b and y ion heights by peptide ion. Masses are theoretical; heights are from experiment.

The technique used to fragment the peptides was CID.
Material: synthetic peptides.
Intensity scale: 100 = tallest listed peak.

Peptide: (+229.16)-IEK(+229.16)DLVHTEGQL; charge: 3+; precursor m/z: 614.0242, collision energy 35
472.794	84	b4 2+
529.337	37	b5 2+
547.272	11	y5
578.871	100	b6 2+
647.400	84	b7 2+
684.331	26	y6
697.924	32	b8 2+
762.445	58	b9 2+
790.956	58	b10 2+
854.985	21	b11 2+
896.484	11	y8

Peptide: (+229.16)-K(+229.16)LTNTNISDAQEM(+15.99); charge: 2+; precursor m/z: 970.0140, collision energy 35
423.154	1	y3
494.192	2	y4
565.850	11	b6 2+
587.428	1	b1
609.218	15	y5
622.392	13	b7 2+
665.908	8	b8 2+
696.250	2	y6
723.422	100	b9 2+
758.940	24	b10 2+
801.560	4	b3
809.335	9	y7
822.970	35	b11 2+
887.491	55	b12 2+
915.603	6	b4
923.378	1	y8
1016.650	5	b5
1130.693	8	b6
1243.777	15	b7
1330.809	6	b8
1445.836	10	b9
1516.874	6	b10
1644.932	3	b11

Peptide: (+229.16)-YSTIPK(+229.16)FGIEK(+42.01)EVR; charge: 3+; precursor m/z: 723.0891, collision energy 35
274.187	21	y2
393.234	9	b1
480.266	6	b2
573.336	17	y4
574.858	20	b6 2+
581.313	21	b3
648.392	15	b7 2+
676.903	14	b8 2+
688.909	1	y9 2+
694.397	26	b4
702.378	10	y5
733.445	15	b9 2+
737.435	29	y10 2+
793.977	11	y11 2+
797.966	40	b10 2+
815.462	2	y6
844.501	9	y12 2+
872.484	11	y7
883.019	25	b11 2+
888.017	34	y13 2+
947.540	100	b12 2+
997.074	11	b13 2+
1019.552	11	y8
1473.863	6	y10

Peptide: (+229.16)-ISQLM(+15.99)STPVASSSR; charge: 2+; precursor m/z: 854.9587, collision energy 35
343.254	50	b1
430.286	25	b2
558.345	50	b3
671.429	75	b4
703.373	100	y7
804.421	25	y8
891.453	50	y9
1006.544	50	b7
1038.488	25	y10
1366.663	75	y13